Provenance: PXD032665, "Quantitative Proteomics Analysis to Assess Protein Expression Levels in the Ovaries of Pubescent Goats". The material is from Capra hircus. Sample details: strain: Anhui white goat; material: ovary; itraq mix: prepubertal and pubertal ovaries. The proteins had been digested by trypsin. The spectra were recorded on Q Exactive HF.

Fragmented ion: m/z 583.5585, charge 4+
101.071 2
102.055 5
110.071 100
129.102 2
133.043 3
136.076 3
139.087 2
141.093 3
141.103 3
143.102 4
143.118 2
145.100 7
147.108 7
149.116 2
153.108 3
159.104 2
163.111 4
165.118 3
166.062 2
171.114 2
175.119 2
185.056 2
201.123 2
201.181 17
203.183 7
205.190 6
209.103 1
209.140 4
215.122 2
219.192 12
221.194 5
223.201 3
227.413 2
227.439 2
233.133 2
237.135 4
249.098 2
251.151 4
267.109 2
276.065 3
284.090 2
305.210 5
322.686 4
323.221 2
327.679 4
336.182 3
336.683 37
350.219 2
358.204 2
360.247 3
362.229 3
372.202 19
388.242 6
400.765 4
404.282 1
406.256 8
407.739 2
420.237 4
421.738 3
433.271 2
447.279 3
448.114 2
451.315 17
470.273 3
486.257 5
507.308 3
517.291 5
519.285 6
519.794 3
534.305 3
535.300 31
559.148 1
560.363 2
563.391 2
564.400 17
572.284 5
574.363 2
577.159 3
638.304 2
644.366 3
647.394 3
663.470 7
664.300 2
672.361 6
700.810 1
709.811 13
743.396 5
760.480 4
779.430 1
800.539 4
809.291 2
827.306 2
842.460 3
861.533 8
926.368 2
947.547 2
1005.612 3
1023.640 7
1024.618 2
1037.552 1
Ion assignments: 102.06 is imm. E; 110.07 is imm. H; 133.04 is imm. C(cam); 143.12 is int AV-CO; 171.11 is int AV; 209.10 is int HA; 209.14 is int HV-CO; 237.14 is int HV; 249.10 is int EH-H2O; 251.15 is int IH; 267.11 is int EH; 276.07 is int DC(cam); 305.21 is y5+++; 327.68 is b3-H2O++; 336.68 is b3++; 350.22 is int IHV; 372.20 is b4++; 400.77 is y4++; 406.26 is b1; 421.74 is b5++; 448.11 is int GDC(cam)D; 451.32 is y1; 486.26 is b6++; 507.31 is a2; 517.29 is b2-H2O; 535.30 is b2; 564.40 is y2; 572.28 is b8++; 644.37 is a3; 663.47 is y3; 672.36 is b3; 700.81 is b10-H2O++; 709.81 is b10++; 743.40 is b4; 800.54 is y4; 842.46 is b5
Best match: (itraq8)-TEHAVEGDC(cam)DIHVLK(itraq8)
P(correct): 0.99
Precursor mass error: -4.3 ppm
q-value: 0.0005
Protein: Alpha-2-HS-glycoprotein (AHSG, A0A452FH78)
Position in protein: 106-120
Taxon: Capra hircus
Precursor neutral mass: 2330.205 Da
Order not shown by the fragments: G7-D8, C9-D10